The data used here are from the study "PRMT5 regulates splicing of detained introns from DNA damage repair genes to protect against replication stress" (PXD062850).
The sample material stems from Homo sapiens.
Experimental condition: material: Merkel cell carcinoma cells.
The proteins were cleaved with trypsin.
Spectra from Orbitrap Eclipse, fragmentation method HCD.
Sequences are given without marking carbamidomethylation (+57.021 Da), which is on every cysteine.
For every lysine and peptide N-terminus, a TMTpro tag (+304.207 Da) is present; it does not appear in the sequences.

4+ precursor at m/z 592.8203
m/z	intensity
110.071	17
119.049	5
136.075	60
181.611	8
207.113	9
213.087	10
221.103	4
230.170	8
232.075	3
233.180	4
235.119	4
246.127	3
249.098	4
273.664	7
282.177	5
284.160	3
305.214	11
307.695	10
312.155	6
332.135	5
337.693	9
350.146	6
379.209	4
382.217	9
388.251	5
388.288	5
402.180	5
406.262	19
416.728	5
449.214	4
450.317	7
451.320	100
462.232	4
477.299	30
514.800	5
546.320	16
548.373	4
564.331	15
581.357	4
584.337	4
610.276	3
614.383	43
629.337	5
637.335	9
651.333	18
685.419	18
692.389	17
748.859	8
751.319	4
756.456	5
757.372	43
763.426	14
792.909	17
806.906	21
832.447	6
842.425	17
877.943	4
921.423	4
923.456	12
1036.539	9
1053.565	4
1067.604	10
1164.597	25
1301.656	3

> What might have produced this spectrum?
TASQACLQHPDVAAYK (confidence 99%)

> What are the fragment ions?
110.071 is Imm-H; 136.075 is Imm-Y; 213.087 is int PD; 232.075 is int AC; 235.119 is int HP; 305.214 is intact tag; 307.695 is y2(2+); 312.155 is int PDV; 350.146 is int HPD; 379.209 is int LQH; 402.180 is int CLQ; 406.262 is b1; 449.214 is int HPDV; 451.320 is y1; 477.299 is b2; 546.320 is b3-H2O; 564.331 is b3; 614.383 is y2; 651.333 is b9(2+); 685.419 is y3; 692.389 is b4; 748.859 is b11-NH3(2+); 756.456 is y4; 757.372 is b11(2+); 763.426 is b5; 806.906 is b12(2+); 842.425 is b13(2+); 877.943 is b14(2+); 923.456 is b6; 1036.539 is b7; 1067.604 is y7; 1164.597 is b8; 1301.656 is b9

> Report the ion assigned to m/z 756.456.
What appears at m/z 756.456 is y4, namely the last 4 residues (AAYK), charge 1+.

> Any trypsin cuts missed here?
Zero missed sites.

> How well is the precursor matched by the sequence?
Computed m/z 592.8198, giving +0.8 ppm error.